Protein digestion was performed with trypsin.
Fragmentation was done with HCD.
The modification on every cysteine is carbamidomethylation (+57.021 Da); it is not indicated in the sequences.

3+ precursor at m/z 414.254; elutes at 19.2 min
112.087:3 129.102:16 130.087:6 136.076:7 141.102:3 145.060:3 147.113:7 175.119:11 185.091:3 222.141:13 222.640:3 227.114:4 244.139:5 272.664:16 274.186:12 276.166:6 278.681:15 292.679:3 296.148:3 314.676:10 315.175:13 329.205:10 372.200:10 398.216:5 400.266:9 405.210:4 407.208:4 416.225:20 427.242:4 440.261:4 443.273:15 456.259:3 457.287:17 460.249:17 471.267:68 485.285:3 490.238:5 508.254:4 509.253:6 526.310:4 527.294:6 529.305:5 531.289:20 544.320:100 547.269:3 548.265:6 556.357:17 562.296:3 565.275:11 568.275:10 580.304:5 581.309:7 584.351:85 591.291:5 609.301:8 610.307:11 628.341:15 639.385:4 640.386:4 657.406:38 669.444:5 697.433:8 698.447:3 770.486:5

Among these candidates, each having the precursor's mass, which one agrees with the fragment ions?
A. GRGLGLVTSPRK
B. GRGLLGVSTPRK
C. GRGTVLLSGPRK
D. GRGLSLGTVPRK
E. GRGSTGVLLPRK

The peptide is GRGTVLLSGPRK (C). Tally of matched b and y ions: 2 for A, 2 for B, 13 for C, 8 for D and 2 for E.

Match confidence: confident, 99%
Peak labels: 147.11 [y1], 400.27 [y3], 457.29 [y4], 544.32 [y5], 272.66 [y5^2], 657.41 [y6], 329.21 [y6^2], 770.49 [y7], 372.20 [b4], 471.27 [b5], 584.35 [b6], 292.68 [b6^2], 697.43 [b7], 129.10 [y1-H2O], 130.09 [y1-NH3], 440.26 [y4-NH3], 526.31 [y5-H2O], 527.29 [y5-NH3], 443.27 [a5], 556.36 [a6], 669.44 [a7], 145.06 [int. SG], 315.18 [int. RGT], 398.22 [int. SGPR], 112.09 [immonium R-NH3]
Probably co-isolated: SRYTTPAGEVR (3+, m/z 412.88): 175.12 [y1], 244.14 [b2], 274.19 [y2], 460.25 [y4], 508.25 [b4], 531.29 [y5], 609.30 [b5], 628.34 [y6]